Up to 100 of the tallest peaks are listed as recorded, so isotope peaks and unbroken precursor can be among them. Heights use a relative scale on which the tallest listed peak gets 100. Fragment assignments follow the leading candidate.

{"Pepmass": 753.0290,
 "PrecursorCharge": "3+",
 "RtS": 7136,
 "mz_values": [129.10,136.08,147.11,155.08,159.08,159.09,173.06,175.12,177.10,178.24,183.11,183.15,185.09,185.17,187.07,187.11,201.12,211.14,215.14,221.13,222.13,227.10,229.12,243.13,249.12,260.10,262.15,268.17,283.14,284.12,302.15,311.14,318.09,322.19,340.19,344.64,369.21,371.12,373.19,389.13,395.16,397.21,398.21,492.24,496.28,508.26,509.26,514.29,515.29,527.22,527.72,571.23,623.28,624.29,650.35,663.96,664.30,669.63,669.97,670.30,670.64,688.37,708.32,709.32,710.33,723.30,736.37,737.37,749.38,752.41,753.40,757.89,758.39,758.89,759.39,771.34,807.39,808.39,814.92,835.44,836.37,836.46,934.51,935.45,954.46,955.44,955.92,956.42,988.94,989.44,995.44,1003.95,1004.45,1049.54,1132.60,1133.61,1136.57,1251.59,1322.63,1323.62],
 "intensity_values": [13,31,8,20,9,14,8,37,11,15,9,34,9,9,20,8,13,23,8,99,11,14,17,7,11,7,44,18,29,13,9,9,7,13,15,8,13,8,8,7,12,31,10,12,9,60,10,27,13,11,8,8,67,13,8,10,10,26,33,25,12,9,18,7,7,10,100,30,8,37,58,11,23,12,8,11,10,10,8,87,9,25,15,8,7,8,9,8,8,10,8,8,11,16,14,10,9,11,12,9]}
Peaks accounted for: y1 +R at 175.12, y4 +TTM at 508.26, y5 +D at 623.28, y6 +L at 736.37, y7 +V at 835.44, y8 +V at 934.51, y9 +N(+0.98) at 1049.54, y10 +S at 1136.57, y11 +D at 1251.59, y12 +A at 1322.63, b2 +FY at 311.14, b6 at 723.30, b8 +LV at 935.45, a2 at 283.14, internal EGP at 284.12, internal DSN(+0.98) at 318.09, internal PEL at 340.19, internal ADSN(+0.98) at 389.13, internal GPEL at 397.21, immonium Y at 136.08, internal GPEL M+1 at 398.21, y4 M+1 at 509.26, y5 M+1 at 624.29, y6 M+1 at 737.37
Likeliest peptide: FYEGPELVADSN(+0.98)VVLDTTMR - high
Mods: deamidation on N12 | Molecular formula: C99H153N23O35S | Precursor mass error: +1.4 ppm | Intensity explained: 36% | Bond coverage: 12 of 19 | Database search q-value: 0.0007 | Organism: Homo sapiens | Measured neutral mass: 2256.065 Da

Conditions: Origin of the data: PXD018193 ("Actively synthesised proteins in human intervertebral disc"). Sample species: Homo sapiens. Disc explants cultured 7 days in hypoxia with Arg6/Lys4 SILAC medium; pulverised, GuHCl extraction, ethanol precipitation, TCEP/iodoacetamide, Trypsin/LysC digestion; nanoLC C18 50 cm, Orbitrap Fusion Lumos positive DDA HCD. Experimental condition: material: nucleus pulposus; treatment: ex vivo explant culture with heavy arginine and lysine in hypoxia (1% oxygen); time: 7 days; medium: arginine- and lysine-free alpha-MEM with 10% dialysed FBS, Arg6 and Lys4. The proteins underwent trypsin digestion. The instrument in this experiment was Orbitrap Fusion Lumos; ions were fragmented by HCD.